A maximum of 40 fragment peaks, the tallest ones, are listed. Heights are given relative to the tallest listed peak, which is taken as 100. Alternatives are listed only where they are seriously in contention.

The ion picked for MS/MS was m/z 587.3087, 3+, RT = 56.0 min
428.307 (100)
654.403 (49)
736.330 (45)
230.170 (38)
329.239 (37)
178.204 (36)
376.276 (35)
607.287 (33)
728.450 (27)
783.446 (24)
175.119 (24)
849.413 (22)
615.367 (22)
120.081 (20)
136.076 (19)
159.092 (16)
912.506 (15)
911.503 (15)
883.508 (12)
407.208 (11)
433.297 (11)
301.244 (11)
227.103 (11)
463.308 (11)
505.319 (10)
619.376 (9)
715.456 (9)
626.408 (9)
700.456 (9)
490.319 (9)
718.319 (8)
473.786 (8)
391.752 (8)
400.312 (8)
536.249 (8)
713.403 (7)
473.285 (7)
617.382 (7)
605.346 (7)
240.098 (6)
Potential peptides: {"(+229.16)-VVPEEQLEAETMR": "99%"}
Theoretical neutral mass: 1758.9025 Da | Mass error: +1.0 ppm | Matched intensity: 62% | Bonds covered: 10 of 12 | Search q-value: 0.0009 | From protein: Enoyl-CoA hydratase domain-containing protein 3, mitochondrial (Echdc3, Q9D7J9) | Protein positions: 223-235 | Stretches of unproven order: P3-E4, T11-M12
Identified fragments: {"y_1+": 175.119, "PE internal": 227.103, "cleaved tag": 230.170, "a_1+": 301.244, "b_1+": 329.239, "a_2+": 400.312, "y_3+": 407.208, "b_2+": 428.307, "y_4+": 536.249, "y_5+": 607.287, "a_4+": 626.408, "b_4+": 654.403, "y_6-H2O+": 718.319, "y_6+": 736.330, "b_5+": 783.446, "y_7+": 849.413, "a_6+": 883.508, "b_6+": 911.503, "b_6+ 13C": 912.506}

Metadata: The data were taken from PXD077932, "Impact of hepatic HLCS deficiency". Taxon: Mus musculus. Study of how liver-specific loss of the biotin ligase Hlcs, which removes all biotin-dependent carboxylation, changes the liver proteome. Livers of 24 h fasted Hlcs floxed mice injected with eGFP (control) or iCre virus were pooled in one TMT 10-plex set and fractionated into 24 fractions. Experimental condition: run type: fraction series; material: liver; genotype: Hlcs floxed; time: 24 h fasted; tmt mix: eGFP-injected control and iCre-injected Hlcs liver knockout; fraction: 8. Digestion protease: trypsin. Spectra were recorded on Orbitrap Fusion Lumos using HCD fragmentation.